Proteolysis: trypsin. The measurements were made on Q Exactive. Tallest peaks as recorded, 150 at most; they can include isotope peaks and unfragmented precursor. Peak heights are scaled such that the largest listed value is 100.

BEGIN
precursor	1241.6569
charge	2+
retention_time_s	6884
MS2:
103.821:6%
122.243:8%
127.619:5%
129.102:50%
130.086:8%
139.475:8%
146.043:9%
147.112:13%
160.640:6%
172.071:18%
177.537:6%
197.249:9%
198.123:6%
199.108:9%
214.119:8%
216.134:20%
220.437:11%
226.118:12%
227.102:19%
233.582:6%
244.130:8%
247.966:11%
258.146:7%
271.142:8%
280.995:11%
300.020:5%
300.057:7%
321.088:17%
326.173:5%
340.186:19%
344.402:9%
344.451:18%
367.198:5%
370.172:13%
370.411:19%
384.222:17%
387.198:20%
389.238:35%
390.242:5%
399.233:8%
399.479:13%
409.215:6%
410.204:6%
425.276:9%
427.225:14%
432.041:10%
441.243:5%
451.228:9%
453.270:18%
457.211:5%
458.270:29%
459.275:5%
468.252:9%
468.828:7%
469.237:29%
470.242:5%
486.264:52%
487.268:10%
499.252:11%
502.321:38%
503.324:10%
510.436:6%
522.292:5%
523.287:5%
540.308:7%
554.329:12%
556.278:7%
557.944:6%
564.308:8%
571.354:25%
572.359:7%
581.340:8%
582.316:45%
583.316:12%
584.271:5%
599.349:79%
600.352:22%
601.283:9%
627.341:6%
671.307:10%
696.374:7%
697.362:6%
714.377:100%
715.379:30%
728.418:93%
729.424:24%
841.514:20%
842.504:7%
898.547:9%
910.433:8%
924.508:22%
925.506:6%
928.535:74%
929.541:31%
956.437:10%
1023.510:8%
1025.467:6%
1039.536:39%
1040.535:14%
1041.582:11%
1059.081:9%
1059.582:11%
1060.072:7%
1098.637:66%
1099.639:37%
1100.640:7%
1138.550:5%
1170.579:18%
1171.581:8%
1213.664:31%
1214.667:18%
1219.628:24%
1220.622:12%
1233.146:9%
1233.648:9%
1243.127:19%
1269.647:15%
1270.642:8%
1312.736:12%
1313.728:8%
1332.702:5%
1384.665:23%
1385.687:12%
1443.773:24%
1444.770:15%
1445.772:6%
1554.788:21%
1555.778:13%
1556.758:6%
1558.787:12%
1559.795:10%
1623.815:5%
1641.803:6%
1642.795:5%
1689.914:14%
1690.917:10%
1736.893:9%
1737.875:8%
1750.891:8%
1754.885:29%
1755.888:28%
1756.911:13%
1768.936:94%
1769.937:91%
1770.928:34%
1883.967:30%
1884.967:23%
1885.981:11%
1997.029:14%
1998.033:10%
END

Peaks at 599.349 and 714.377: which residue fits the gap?
Between the peaks lies a gap of 115.028, matching aspartate (D), for which the residue mass is 115.027.

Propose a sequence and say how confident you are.
SKGNVIDPLDMVDGISLPELLEK
Conf.: high

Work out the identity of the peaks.
129.102: y1-H2O; 130.086: y1-NH3; 147.112: y1; 172.071: int GN; 198.123: b2-H2O; 199.108: b2-NH3; 214.119: int NV; 216.134: b2; 227.102: int PE; 258.146: y2-H2O; 326.173: int IDP; 340.186: int LPE; 370.172: b4-NH3; 384.222: int GNVI; 387.198: b4; 389.238: y3; 390.242: y3 isotope; 399.233: int KGNV; 453.270: int LPEL; 457.211: int PLDM; 458.270: a5; 459.275: a5 isotope; 468.252: b5-H2O; 469.237: b5-NH3; 470.242: b5-NH3 isotope; 486.264: b5; 487.268: b5 isotope; 502.321: y4; 503.324: y4 isotope; 556.278: int PLDMV; 571.354: a6; 572.359: a6 isotope; 581.340: b6-H2O; 582.316: b6-NH3; 583.316: b6-NH3 isotope; 599.349: b6; 600.352: b6 isotope; 671.307: int PLDMVD; 696.374: b7-H2O; 714.377: b7; 715.379: b7 isotope; 728.418: y6; 729.424: y6 isotope; 841.514: y7; 924.508: b9; 925.506: b9 isotope; 928.535: y8; 929.541: y8 isotope; 1039.536: b10; 1040.535: b10 isotope; 1098.637: y10; 1099.639: y10 isotope; 1100.640: y10 2nd isotope; 1170.579: b11; 1171.581: b11 isotope; 1213.664: y11; 1214.667: y11 isotope; 1233.146: p-NH3++; 1233.648: p-NH3++ isotope; 1269.647: b12; 1270.642: b12 isotope; 1312.736: y12; 1313.728: y12 isotope; 1384.665: b13; 1443.773: y13; 1444.770: y13 isotope; 1445.772: y13 2nd isotope; 1554.788: b15; 1555.778: b15 isotope; 1558.787: y14; 1559.795: y14 isotope; 1623.815: b16-H2O; 1641.803: b16; 1642.795: b16 isotope; 1736.893: b17-H2O; 1737.875: b17-NH3; 1754.885: b17; 1755.888: b17 isotope; 1768.936: y16; 1769.937: y16 isotope; 1770.928: y16 2nd isotope; 1883.967: y17; 1884.967: y17 isotope; 1885.981: y17 2nd isotope; 1997.029: y18; 1998.033: y18 isotope

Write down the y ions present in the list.
y1, y3, y4, y6, y7, y8, y10, y11, y12, y13, y14, y16, y17 and y18.

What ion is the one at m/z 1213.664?
The peak at m/z 1213.664 is assigned to y11, which represents the last 11 residues (DGISLPELLEK), charge 1+.

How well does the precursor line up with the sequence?
The expected m/z is 1241.6591, making the error -1.8 ppm.

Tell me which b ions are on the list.
b2, b4, b5, b6, b7, b9, b10, b11, b12, b13, b15, b16 and b17.